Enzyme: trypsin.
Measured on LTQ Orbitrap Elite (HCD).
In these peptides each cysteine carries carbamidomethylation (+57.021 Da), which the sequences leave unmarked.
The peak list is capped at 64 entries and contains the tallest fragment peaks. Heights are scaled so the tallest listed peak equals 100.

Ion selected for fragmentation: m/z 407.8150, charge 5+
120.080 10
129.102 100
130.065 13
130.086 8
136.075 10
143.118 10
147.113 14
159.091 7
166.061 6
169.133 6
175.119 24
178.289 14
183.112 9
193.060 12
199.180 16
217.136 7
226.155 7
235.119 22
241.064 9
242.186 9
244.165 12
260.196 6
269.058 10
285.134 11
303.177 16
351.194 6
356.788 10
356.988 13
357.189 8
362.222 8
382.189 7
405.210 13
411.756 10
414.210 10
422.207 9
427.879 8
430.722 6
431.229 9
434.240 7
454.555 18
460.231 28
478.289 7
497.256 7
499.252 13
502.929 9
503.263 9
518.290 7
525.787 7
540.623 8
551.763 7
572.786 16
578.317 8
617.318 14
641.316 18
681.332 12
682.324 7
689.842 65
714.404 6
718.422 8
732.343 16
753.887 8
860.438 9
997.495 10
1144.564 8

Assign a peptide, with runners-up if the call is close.
NGMILKPHFHKDWQQR (confident, 99%)

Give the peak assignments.
immonium F (120.08); immonium W (159.09); y1 (175.12); int(KP) (226.16); int(PH) (235.12); int(LK) (242.19); int(HF) (285.13); y2 (303.18); y8+++ (382.19); y3-NH3 (414.21); y6-NH3++ (422.21); y9+++ (427.88); y6++ (430.72); y10+++ (460.23); y7++ (499.25); y11+++ (502.93); y11+++ M+1 (503.26); y12+++ (540.62); y8++ (572.79); y13+++ (578.32); y4 (617.32); y9++ (641.32); y10-NH3++ (681.33); y10++ (689.84); y5 (732.34); y11++ (753.89); y6 (860.44); y7 (997.50); y8 (1144.56)

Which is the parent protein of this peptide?
Large ribosomal subunit protein eL13 (Rpl13, P47963), residues 6 to 21.

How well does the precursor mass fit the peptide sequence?
Calculation gives m/z 407.8147, hence an error of +0.8 ppm.

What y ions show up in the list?
y1, y2, y4, y5, y6, y7, y8, y9, y10, y11, y12 and y13.

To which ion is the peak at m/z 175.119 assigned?
m/z 175.119, ion y1, the last residue (R), charge 1+.